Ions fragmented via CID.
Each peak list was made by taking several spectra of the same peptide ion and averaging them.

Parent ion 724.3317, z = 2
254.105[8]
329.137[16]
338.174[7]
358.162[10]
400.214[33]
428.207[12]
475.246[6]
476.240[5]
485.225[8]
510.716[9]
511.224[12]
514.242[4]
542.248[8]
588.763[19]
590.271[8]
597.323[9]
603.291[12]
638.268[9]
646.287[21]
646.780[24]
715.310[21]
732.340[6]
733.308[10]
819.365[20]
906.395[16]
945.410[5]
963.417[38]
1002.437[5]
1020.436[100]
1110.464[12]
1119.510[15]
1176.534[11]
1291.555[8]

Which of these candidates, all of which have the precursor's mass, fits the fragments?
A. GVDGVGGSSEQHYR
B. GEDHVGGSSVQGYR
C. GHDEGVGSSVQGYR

GVDGVGGSSEQHYR, listed as A. Matched b and y fragment ions: 19 for A, 2 for B and 2 for C.

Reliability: firm, 99%
Assigned peaks:
- 338.17: y2
- 475.25: y3
- 603.29: y4
- 732.34: y5
- 819.37: y6
- 906.40: y7
- 963.42: y8
- 1020.44: y9
- 510.72: y9^2
- 1119.51: y10
- 1176.53: y11
- 588.76: y11^2
- 1291.56: y12
- 646.29: y12^2
- 329.14: b4
- 428.21: b5
- 485.23: b6
- 542.25: b7
- 1110.46: b12
- 945.41: y8-H2O
- 1002.44: y9-H2O
- 254.11: b3-H2O
- 400.21: a5
- 715.31: precursor-H2O^2
- 646.78: y12^2 M+1